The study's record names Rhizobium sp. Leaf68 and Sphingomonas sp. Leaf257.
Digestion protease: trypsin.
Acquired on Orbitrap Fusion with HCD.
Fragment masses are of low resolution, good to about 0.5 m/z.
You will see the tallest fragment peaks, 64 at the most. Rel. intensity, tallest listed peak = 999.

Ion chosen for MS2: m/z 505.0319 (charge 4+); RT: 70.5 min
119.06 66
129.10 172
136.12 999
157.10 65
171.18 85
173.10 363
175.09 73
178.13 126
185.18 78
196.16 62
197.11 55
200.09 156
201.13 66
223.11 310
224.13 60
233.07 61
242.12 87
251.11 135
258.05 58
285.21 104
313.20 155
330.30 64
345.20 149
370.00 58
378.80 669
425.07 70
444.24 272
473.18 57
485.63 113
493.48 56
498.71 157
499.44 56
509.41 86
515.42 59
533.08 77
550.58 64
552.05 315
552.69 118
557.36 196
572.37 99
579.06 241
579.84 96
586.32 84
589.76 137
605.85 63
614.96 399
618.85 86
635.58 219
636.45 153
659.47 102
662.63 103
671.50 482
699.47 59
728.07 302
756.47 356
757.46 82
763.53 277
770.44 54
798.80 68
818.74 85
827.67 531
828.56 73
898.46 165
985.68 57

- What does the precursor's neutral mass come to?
  2016.098 Da, i.e. (m/z − 1.00728) × 4.

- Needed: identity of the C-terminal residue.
  Arginine, written R.

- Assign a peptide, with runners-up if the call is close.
  YSIGAALLDKNDPSKVLGR [confident, 99%]

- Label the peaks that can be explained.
  175.09 y1 | 345.20 y3 | 173.10 y3^2 | 444.24 y4 | 572.37 y5 | 659.47 y6 | 330.30 y6^2 | 756.47 y7 | 378.80 y7^2 | 985.68 y9 | 493.48 y9^2 | 557.36 y10^2 | 614.96 y11^2 | 671.50 y12^2 | 728.07 y13^2 | 485.63 y13^3 | 763.53 y14^2 | 509.41 y14^3 | 798.80 y15^2 | 533.08 y15^3 | 827.67 y16^2 | 552.05 y16^3 | 589.76 y17^3 | 618.85 y18^3 | 251.11 b2 | 157.10 y1-H2O | 605.85 y11-H2O^2 | 233.07 b2-H2O | 223.11 a2 | 136.12 imm Y | 757.46 y7 13C